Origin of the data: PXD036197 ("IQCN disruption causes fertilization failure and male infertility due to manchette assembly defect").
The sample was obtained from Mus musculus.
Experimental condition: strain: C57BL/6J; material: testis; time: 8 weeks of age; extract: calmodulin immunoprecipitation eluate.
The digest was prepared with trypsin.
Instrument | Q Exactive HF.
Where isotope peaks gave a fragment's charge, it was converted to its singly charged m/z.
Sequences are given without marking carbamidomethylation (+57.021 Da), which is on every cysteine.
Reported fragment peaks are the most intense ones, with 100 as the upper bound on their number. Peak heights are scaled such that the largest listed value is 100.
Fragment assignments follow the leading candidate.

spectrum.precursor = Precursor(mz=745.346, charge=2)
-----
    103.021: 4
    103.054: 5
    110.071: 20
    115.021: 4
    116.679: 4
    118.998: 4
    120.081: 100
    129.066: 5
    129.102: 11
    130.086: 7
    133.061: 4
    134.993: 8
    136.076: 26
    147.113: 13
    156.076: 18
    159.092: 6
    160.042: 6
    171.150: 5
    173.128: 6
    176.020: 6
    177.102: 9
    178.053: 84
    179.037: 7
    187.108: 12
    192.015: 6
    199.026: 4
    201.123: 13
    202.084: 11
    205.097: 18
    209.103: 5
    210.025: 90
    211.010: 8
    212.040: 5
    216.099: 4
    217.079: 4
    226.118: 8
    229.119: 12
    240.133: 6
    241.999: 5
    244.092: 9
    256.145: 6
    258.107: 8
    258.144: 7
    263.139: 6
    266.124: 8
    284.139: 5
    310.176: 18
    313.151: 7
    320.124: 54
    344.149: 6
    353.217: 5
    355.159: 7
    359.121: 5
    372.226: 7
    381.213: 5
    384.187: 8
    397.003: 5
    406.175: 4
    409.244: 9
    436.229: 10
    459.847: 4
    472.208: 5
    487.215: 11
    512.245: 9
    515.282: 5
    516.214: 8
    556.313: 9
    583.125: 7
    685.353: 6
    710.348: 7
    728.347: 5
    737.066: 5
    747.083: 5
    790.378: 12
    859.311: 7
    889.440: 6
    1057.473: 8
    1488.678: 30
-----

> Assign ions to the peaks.
120.081 is immonium F, 129.102 is y1-H2O, 130.086 is y1-NH3, 136.076 is immonium Y, 147.113 is y1, 177.102 is a2, 205.097 is b2, 310.176 is y2, 320.124 is b3, 409.244 is y3, 556.313 is y4, 685.353 is y5, 1057.473 is y8

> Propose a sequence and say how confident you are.
1. FGDLDEQEFVYK, probability 0.99

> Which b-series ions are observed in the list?
b2 and b3.

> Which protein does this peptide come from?
Dedicator of cytokinesis protein 6 (Dock6, Q8VDR9), residues 1794 to 1805 (not unique: other genes encoding it, 3).

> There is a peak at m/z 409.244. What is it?
m/z 409.244 = y3; the last 3 residues (VYK), charge 1+.

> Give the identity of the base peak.
The signal at m/z 120.081 is annotated immonium F: the immonium ion of phenylalanine.